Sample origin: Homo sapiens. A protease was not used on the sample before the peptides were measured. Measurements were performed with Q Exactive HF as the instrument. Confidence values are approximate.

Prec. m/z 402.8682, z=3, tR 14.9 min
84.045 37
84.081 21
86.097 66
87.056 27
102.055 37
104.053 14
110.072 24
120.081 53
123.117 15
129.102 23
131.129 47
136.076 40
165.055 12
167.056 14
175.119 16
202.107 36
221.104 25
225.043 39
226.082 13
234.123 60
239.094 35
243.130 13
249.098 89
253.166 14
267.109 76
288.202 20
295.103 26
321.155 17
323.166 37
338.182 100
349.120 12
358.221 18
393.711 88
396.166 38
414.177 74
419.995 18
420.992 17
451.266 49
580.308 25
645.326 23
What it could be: {"EHFVNELRY": "near certain, 99%"}
Modified residues: none | Calculated monoisotopic mass: 1205.5829 Da | Intensity explained: 53% | Backbone bonds with an ion: 5 of 8 | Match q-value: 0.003
Annotation: 84.045 immonium E-H2O, 86.097 immonium L/I, 87.056 immonium N, 102.055 a1, 110.072 immonium H, 120.081 immonium F, 136.076 immonium Y, 249.098 b2-H2O, 267.109 b2, 321.155 y2-NH3, 338.182 y2, 396.166 b3-H2O, 414.177 b3, 451.266 y3, 580.308 y4